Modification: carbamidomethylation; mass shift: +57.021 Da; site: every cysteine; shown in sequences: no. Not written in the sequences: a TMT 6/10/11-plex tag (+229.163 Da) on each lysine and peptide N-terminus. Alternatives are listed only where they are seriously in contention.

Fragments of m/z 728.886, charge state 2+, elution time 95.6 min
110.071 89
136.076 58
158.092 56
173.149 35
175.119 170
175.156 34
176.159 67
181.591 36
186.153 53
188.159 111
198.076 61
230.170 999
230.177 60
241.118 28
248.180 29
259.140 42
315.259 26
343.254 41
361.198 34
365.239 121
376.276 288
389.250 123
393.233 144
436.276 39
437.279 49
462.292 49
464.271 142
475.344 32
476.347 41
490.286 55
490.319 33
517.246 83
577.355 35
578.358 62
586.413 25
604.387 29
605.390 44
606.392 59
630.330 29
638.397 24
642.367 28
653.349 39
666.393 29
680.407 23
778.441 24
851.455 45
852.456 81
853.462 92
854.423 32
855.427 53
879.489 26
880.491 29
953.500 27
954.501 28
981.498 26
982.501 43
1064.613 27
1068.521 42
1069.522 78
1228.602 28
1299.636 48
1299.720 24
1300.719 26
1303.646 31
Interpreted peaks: tag ion = 230.170, y1 = 175.119, y3 = 389.250, Imm-Y = 136.076, y1-NH3 = 158.092, b2 = 490.286, a2 = 462.292, y2-NH3 = 259.140, b7 = 1068.521, b3 = 653.349, b5 = 854.423, b6 M+1 = 954.501, b6 = 953.500
Assignment: PYYSNVDITR - 99%
PTMs: only the fixed ones
Elemental formula: C63[13C]4H102N15[15N]O20
Calculated mass: 1455.7561 Da
Intensity explained: 39%
Bonds covered: 6 of 9
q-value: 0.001

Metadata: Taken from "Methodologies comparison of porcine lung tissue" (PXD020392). The sample comes from Sus scrofa domesticus. For digestion, trypsin was used. MS instrument: Orbitrap Fusion Lumos | fragmentation: HCD.